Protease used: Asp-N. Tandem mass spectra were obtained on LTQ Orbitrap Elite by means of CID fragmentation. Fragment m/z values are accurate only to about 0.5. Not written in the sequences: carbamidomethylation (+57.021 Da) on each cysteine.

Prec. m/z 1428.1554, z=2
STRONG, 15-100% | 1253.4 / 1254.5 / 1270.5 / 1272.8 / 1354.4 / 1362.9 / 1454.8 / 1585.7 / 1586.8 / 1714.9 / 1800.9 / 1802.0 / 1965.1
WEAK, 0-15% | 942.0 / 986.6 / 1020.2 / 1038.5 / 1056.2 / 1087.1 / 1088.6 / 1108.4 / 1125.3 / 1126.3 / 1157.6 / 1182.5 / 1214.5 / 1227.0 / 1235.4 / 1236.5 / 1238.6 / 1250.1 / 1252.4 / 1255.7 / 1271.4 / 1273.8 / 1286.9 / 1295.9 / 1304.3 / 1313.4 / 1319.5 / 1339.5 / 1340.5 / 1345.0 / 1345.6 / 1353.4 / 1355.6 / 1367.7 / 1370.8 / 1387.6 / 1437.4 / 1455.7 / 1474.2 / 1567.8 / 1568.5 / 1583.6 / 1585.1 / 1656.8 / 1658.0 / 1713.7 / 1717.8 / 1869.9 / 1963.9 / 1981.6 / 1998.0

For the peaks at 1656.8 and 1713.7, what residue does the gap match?
The interval measures 56.9 and matches glycine (G), residue mass 57.0.

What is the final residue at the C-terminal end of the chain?
Leucine or isoleucine, i.e. L/I.

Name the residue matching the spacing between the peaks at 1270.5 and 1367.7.
For a gap of 97.2, the match is proline (P), with residue mass 97.1.

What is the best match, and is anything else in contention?
1. DELANYGEYSGAPTDGQTYEYAKTVL (99%)

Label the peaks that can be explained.
1362.9 b(25)++; 1586.8 y(14)+ iso1; 1585.7 y(14)+; 1253.4 b(12)-NH3+; 1270.5 b(12)+; 1800.9 y(17)+; 1272.8 y(11)+; 1583.6 b(15)+; 1271.4 b(12)+ iso1; 1273.8 y(11)+ iso1; 1658.0 y(15)+ iso1; 1656.8 y(15)+; 1713.7 y(16)+; 1125.3 b(10)-NH3+; 986.6 y(8)+; 1370.8 y(25)++; 1252.4 b(12)-H2O+; 1126.3 b(10)-NH3+ iso1; 1182.5 b(11)-NH3+; 1387.6 y(12)+; 1367.7 b(13)+; 1339.5 a(13)+; 1869.9 b(18)+; 1963.9 y(18)+

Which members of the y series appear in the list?
y8, y11, y12, y14, y15, y16, y17, y18 and y25.

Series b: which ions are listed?
b12, b13, b15, b18 and b25.

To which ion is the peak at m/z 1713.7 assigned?
The peak at m/z 1713.7 belongs to y(16)+, i.e. the last 16 residues (GAPTDGQTYEYAKTVL), charge 1+.